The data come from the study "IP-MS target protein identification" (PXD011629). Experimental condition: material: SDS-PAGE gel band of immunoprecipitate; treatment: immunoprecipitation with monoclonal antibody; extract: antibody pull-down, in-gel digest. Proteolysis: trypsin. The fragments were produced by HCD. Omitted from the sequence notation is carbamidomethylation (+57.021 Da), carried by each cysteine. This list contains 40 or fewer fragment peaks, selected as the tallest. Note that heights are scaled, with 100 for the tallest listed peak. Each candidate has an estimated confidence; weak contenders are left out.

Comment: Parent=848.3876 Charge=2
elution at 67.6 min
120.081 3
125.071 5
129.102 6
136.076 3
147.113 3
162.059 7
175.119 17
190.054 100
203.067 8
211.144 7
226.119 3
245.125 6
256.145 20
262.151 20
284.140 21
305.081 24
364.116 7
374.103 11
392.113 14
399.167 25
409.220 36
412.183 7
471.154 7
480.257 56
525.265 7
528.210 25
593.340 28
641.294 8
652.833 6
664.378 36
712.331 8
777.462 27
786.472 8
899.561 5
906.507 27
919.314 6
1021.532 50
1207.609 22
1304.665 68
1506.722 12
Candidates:
1. [Acetyl]-M[Oxidation]DSPWDELALAFSR: secure, 99%
Elemental formula: C75H110N18O25S | Monoisotopic mass: 1694.7610 Da | Protein: Trimeric intracellular cation channel type B (TMEM38B, Q9NVV0)
Peak assignments: y1 175.119; y2 262.151; y3 409.220; y4 480.257; y5 593.340; y6 664.378; y7 777.462; y8 906.507; y9 1021.532; y10 1207.609; y11 1304.665; y11^2 652.833; y13 1506.722; b1 190.054; b2 305.081; b3 392.113; b7 919.314; y2-17 245.125; b3-18 374.103; b4-18 471.154; a1 162.059; a3 364.116; int. DS 203.067; int. PW-28 256.145; int. PW 284.140; int. PWD 399.167; int. PWDE 528.210; int. PWDEL 641.294; int. PWDELA 712.331; imm(F) 120.081